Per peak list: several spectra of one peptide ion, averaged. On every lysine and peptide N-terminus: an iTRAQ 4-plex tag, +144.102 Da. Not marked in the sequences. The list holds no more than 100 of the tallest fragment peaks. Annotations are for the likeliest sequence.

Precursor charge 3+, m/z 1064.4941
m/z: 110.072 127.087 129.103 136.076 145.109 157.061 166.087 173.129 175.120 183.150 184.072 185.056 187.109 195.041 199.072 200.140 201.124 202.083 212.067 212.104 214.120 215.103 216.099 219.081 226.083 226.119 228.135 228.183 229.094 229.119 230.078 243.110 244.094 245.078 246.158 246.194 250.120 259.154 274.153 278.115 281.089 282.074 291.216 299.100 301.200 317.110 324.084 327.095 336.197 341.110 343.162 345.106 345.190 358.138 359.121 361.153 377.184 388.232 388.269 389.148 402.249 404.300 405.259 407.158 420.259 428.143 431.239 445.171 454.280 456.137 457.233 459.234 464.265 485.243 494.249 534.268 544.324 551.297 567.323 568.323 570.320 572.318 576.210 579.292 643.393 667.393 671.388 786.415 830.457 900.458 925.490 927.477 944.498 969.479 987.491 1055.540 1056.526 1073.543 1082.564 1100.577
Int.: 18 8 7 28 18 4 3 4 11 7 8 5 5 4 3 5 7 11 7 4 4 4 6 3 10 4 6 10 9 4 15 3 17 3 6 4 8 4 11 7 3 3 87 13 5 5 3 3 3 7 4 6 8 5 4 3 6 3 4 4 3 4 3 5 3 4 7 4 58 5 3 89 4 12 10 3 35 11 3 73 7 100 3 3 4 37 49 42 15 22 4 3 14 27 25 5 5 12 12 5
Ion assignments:
y1: 291.216
y2: 454.280
y3: 568.323
y4: 667.393
y5: 830.457
y6: 944.498
y7: 1073.543
b1: 274.153
b2: 345.190
b3: 459.234
b4: 572.318
b5: 671.388
b6: 786.415
b7: 900.458
b8: 987.491
b9: 1100.577
y3-NH3: 551.297
y6-NH3: 927.477
y7-H2O: 1055.540
y7-NH3: 1056.526
b8-H2O: 969.479
b9-H2O: 1082.564
a1: 246.158
a3: 431.239
a4: 544.324
a5: 643.393
int(SI-CO): 173.129
int(NS-H2O): 184.072
int(VD-CO): 187.109
int(NI-CO): 200.140
int(SI): 201.124
int(NS): 202.083
int(VN): 214.120
int(VD): 215.103
int(NE-CO): 216.099
int(MS): 219.081
int(NE-H2O): 226.083
int(NI): 228.135
int(NN): 229.094
int(VE): 229.119
int(DN): 230.078
int(NE): 244.094
int(NY-CO): 250.120
int(NY): 278.115
int(DNS-H2O): 299.100
int(DNS): 317.110
int(END-H2O): 341.110
int(VEN): 343.162
int(NDD): 345.106
int(NNE): 358.138
int(END): 359.121
int(NYV): 377.184
int(ENY-H2O): 389.148
int(ENY): 407.158
int(SNNE): 445.171
immonium Y: 136.076
cleaved tag: 145.109
Assignment: EANIVDNSIMSNNENDDVENYVNYK
Conf.: firm, 99%
PTMs: only the fixed ones
Chemical formula: C128[13C]6H207N35[15N]2O51S

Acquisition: Taxon: Plasmodium falciparum. Which fragmentation method? HCD.